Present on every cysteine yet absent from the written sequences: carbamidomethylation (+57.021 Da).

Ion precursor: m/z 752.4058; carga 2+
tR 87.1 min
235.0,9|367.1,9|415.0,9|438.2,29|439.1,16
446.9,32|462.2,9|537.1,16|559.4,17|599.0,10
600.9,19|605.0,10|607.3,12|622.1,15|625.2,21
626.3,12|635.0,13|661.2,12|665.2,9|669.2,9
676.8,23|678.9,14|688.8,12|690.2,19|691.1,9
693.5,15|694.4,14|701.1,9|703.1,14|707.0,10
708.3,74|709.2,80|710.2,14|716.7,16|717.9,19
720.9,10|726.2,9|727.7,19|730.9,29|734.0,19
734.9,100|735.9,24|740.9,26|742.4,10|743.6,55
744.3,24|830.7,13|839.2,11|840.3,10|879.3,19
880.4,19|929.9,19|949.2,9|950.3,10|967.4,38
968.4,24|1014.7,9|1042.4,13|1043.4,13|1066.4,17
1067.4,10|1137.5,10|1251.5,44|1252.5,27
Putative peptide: [+26.0157]-LINAVQDVYLDSK (prob. 85%)
Modifications: an acetaldehyde adduct on the N-terminus
Theoretical neutral mass: 1502.7981 Da
Intensity explained: 27%
Cleavages seen: 7 of 12
Neutral mass: 1502.797 Da
Assignments: b2-H2O = 235.0, b3 = 367.1, b4 = 438.2, y4 = 462.2, b5 = 537.1, y5 = 625.2, b6 = 665.2, parent-H2O²⁺ = 743.6, y7 = 839.2, b8 = 879.3, y8 = 967.4, y8+i = 968.4, b9 = 1042.4, y9 = 1066.4, y9+i = 1067.4, y10 or b10-H2O = 1137.5, y11 = 1251.5

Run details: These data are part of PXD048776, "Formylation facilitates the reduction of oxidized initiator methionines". Organism: Escherichia coli. The study asks how formylation or acetylation of initiator methionines affects their oxidation and their enzymatic reduction by methionine sulfoxide reductases. These two runs appear to be in vitro assays of a formylated MobB N-terminal substrate reduced by MsrA or by MsrB. Enzymatic digestion was performed using trypsin. MS/MS fragmentation: CID. Fragment masses are of low resolution, good to about 0.5 m/z.